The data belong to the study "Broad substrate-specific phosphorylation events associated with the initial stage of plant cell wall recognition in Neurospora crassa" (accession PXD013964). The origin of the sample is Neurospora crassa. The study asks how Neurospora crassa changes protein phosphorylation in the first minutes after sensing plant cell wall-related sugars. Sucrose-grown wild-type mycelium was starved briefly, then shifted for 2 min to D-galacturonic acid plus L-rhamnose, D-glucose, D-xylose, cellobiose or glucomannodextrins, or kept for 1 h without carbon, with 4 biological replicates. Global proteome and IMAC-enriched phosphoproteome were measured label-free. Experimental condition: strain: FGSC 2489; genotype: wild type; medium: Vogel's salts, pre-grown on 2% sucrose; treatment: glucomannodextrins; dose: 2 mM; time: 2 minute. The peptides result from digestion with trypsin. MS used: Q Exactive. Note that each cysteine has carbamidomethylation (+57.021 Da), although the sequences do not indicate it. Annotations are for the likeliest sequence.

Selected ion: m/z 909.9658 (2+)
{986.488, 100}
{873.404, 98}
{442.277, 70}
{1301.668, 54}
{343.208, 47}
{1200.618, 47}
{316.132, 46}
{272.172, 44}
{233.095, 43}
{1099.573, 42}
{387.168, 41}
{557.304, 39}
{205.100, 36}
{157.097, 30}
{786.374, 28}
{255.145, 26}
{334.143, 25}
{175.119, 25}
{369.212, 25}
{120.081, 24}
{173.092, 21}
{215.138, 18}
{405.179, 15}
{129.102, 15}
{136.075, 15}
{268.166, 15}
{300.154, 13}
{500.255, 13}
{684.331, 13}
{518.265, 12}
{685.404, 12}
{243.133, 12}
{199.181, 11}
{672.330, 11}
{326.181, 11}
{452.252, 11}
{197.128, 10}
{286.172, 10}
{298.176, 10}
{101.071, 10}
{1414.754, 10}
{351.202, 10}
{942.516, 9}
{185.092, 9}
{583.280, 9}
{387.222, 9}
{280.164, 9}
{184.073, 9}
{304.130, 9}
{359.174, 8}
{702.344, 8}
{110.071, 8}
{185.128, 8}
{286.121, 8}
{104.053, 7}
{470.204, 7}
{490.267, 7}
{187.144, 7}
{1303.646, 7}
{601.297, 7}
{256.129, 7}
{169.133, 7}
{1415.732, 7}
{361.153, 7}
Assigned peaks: 175.119 -> y1 +R; 272.172 -> y2 +P; 343.208 -> y3 +A; 442.277 -> y4 +V; 557.304 -> y5 +D; 672.330 -> y6 +D; 786.374 -> y7 +N; 873.404 -> y8 +S; 986.488 -> y9 +L; 1099.573 -> y10 +L; 1200.618 -> y11 +T; 1301.668 -> y12 +T; 1414.754 -> y13 +L; 233.095 -> b2 +TM; 334.143 -> b3 +T; 405.179 -> b4 +A; 518.265 -> b5 +L; 255.145 -> y2-NH3; 326.181 -> y3-NH3; 316.132 -> b3-H2O; 387.168 -> b4-H2O; 500.255 -> b5-H2O; 601.297 -> b6-H2O; 702.344 -> b7-H2O; 205.100 -> a2; 490.267 -> a5; 173.092 -> int. TA; 185.128 -> int. AL; 187.144 -> int. LT-CO; 197.128 -> int. LT-H2O; 215.138 -> int. LT; 268.166 -> int. VAP; 286.121 -> int. MTA-H2O; 304.130 -> int. MTA; 387.222 -> int. TALT; 104.053 -> immonium M
Shortlist: {"TMTALTTLLSNDDVAPR": 0.99}
PTMs: none
Chemical formula: C76H131N21O28S
Theoretical neutral mass: 1817.9193 Da
Precursor mass error: -1.2 ppm
Share of listed intensity explained: 76%
Cleavages seen: 15 of 16
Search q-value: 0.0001
Source protein: Elongation factor 3 (NCU09903, Q7S0E4)
Protein's organism: Neurospora crassa
Observed mass: 1817.917 Da